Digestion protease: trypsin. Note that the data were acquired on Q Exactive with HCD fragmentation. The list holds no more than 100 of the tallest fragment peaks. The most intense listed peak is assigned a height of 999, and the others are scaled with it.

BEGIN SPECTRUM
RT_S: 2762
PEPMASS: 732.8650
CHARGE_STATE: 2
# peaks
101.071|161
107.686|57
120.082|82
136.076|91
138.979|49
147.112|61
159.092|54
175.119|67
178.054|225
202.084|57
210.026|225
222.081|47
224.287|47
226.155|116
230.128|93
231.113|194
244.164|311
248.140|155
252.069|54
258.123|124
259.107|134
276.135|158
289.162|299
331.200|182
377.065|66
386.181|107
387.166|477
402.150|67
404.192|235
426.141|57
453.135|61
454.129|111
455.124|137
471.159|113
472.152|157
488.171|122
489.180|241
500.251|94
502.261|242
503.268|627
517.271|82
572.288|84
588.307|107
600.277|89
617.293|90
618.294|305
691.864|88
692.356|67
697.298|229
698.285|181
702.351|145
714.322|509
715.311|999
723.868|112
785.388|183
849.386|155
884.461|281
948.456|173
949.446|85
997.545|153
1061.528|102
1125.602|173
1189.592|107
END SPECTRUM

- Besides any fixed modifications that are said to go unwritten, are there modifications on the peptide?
  Yes, the peptide bears oxidation on M6.

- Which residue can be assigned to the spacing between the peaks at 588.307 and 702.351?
  A residue mass of 114.043, that of asparagine (N), matches the observed gap of 114.044.

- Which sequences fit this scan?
  QFQIVM(+15.99)NALDNR
P(correct): 99%

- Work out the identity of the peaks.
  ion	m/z
a1	101.071
Imm-F	120.082
y1	175.119
a2	248.140
b2-H2O	258.123
b2-NH3	259.107
b2	276.135
y2	289.162
b3-H2O	386.181
b3-NH3	387.166
b3	404.192
b4-NH3	500.251
b4	517.271
y5	588.307
y6	702.351
precursor-H2O++	723.868
y7-CH4SO	785.388
y7	849.386
y8-CH4SO	884.461
b8	948.456
y9-CH4SO	997.545
b9	1061.528
y10-CH4SO	1125.602
y10	1189.592

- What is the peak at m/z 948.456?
  For m/z 948.456, the assignment is b8: the first 8 residues (QFQIVMNA), charge 1+.